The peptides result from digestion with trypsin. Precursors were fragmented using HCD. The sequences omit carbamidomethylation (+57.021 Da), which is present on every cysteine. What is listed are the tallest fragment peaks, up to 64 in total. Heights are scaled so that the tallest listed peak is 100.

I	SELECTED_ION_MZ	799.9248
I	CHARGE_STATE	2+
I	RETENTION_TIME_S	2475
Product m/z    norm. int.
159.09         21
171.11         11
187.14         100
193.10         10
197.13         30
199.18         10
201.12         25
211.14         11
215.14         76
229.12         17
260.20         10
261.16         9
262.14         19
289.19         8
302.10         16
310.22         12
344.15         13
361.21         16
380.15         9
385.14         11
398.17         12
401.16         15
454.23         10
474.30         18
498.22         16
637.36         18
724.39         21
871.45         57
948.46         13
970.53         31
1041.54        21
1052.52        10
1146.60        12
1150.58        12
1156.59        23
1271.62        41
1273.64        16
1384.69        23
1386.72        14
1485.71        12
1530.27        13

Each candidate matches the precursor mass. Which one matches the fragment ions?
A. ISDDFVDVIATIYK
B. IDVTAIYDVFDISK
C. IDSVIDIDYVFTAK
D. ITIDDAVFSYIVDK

Pick D, ITIDDAVFSYIVDK. Matched b and y ions stand at 1 for A, 1 for B, 2 for C and 11 for D.

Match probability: 99%
Peak annotations: internal AV at 171.11; a2 at 187.14; b2-H2O at 197.13; internal ID-CO at 201.12; b2 at 215.14; internal ID at 229.12; y2 at 262.14; internal DDA at 302.10; b3-H2O at 310.22; internal IDD at 344.15; y3 at 361.21; internal FSY at 398.17; y4 at 474.30; y5 at 637.36; y6 at 724.39; y7 at 871.45; y8 at 970.53; y10 at 1156.59; y11 at 1271.62; y12 at 1384.69